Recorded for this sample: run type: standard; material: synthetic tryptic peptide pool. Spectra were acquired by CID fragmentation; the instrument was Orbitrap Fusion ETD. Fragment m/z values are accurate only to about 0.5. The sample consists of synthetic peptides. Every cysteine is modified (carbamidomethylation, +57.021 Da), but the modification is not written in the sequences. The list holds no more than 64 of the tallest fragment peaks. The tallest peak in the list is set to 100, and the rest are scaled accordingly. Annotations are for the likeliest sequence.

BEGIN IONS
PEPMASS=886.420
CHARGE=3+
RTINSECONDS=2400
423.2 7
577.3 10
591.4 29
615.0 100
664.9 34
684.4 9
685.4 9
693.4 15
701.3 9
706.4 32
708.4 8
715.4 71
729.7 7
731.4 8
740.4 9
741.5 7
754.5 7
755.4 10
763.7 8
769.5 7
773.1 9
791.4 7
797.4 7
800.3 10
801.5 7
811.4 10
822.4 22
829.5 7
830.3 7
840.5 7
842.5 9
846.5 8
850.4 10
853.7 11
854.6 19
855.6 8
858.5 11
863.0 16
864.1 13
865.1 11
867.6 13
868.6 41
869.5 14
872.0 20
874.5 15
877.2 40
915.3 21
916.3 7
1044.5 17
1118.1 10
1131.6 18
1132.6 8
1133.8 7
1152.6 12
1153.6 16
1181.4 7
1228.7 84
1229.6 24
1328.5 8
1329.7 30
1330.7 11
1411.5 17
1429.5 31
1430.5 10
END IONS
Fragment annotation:
| m/z | ion |
|---|---|
| 731.4 | y7 |
| 846.5 | y8 |
| 1131.6 | y11 |
| 1228.7 | y12 |
| 615.0 | y12++ |
| 1329.7 | y13 |
| 872.0 | y16++ |
| 1118.1 | y20++ |
| 791.4 | y21+++ |
| 867.6 | y23+++ |
| 423.2 | b4 |
| 685.4 | b6 |
| 800.3 | b7 |
| 915.3 | b8 |
| 1181.4 | b10 |
| 591.4 | b10++ |
| 1328.5 | b11 |
| 664.9 | b11++ |
| 1429.5 | b12 |
| 715.4 | b12++ |
| 763.7 | b13++ |
| 829.5 | y8-NH3 |
| 1411.5 | b12-H2O |
| 706.4 | b12-H2O++ |
| 863.0 | b15++ or y16-H2O++ |
| 1044.5 | y19++ or b9 |
| 916.3 | b8 iso1 |
| 1132.6 | y11 iso1 |
| 1229.6 | y12 iso1 |
| 1330.7 | y13 iso1 |
| 1430.5 | b12 iso1 |
Match: GDIHFDDDEHFTPPTSDTGISLLK
Posterior probability: 99%
Not ruled out: -
Elemental formula: C117H173N29O42
Intensity explained: 63%
Backbone bonds with an ion: 12 of 23
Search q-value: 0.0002
Measured neutral mass: 2656.238 Da
Specificity: one end was not made by the enzyme